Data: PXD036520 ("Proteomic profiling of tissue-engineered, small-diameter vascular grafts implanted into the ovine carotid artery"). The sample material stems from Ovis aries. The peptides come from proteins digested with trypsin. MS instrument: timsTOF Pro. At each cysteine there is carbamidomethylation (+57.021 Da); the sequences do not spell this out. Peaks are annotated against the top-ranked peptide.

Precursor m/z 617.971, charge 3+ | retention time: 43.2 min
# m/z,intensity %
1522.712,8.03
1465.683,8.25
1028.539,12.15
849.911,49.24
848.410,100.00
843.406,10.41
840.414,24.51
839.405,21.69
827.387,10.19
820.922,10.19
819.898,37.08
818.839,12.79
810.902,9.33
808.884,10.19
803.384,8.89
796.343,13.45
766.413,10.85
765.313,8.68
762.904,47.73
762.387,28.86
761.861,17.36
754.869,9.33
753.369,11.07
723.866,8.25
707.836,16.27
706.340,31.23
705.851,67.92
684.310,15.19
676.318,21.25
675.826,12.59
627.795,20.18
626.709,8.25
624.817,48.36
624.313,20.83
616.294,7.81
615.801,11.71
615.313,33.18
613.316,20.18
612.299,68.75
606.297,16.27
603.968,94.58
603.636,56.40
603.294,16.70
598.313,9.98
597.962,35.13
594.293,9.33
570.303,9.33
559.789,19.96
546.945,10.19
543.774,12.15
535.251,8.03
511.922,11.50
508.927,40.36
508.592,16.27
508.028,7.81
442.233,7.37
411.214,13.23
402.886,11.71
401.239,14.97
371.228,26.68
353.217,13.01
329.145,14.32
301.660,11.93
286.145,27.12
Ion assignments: y13 2+ = 848.410 | precursor-NH3 3+ = 612.299 | y10 2+ = 705.851 | y12 2+ = 819.898 | y9-H2O 2+ = 615.313 | y11 2+ = 762.387 | b13 2+ = 839.405 | y9 2+ = 624.313 | y8 2+ = 559.789 | y11 3+ = 508.592 | b3 = 329.145 | y9-NH3 2+ = 615.801 | y11-H2O 2+ = 753.369 | y12-H2O 2+ = 810.902 | b4 = 442.233
Best hit: [+43.0058]-LGDLYEEEMRELRR
Confidence: leaning
Observed mass: 1850.891 Da